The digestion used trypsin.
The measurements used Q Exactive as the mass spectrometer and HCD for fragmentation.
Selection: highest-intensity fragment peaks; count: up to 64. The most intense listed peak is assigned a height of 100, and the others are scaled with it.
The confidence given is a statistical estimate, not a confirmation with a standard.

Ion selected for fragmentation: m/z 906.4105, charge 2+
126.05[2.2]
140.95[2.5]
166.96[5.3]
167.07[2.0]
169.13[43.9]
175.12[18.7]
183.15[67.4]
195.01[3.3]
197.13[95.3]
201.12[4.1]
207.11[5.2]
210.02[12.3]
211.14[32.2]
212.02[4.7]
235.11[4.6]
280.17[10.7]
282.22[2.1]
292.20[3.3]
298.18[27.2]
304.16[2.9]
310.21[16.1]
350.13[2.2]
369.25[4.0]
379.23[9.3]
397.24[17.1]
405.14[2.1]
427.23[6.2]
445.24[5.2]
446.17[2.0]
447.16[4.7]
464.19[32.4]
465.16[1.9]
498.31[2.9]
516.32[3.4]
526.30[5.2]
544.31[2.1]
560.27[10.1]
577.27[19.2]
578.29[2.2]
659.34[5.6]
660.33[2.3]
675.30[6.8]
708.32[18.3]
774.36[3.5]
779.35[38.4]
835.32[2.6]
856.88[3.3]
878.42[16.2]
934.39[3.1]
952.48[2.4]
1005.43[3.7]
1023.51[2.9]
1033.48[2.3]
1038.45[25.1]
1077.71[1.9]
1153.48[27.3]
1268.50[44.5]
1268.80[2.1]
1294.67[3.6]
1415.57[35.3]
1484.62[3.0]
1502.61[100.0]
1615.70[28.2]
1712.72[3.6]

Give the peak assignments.
ion	m/z
y1+ +R	175.12
y2+ +E	304.16
y3+ +C[Carbamidomethyl]	464.19
y4+ +I	577.27
y5+ +M	708.32
y6+ +A	779.35
y7+ +V	878.42
y8+ +C[Carbamidomethyl]	1038.45
y9+ +D	1153.48
y10+ +D	1268.50
y11+ +F	1415.57
y12+ +S	1502.61
y13+ +I	1615.70
y14++ +P	856.88
b2+ +VP	197.13
b3+ +I	310.21
b4+ +S	397.24
b5+ +F	544.31
b6+ +D	659.34
b8+ +DC[Carbamidomethyl]	934.39
y3-NH3+	447.16
b3-H2O+	292.20
b4-H2O+	379.23
b5-H2O+	526.30
a2+	169.13
a3+	282.22
a4+	369.25
a5+	516.32
internal PI-CO	183.15
internal IS	201.12
internal SF-CO	207.11
internal PI	211.14
internal SF	235.11
internal PIS-H2O	280.17
internal PIS	298.18
internal SFD	350.13
internal PISF	445.24
internal SFDD	465.16
internal PISFD	560.27
internal PISFDD	675.30

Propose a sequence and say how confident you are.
{"VPISFDDC[Carbamidomethyl]VAMIC[Carbamidomethyl]ER": "99%"}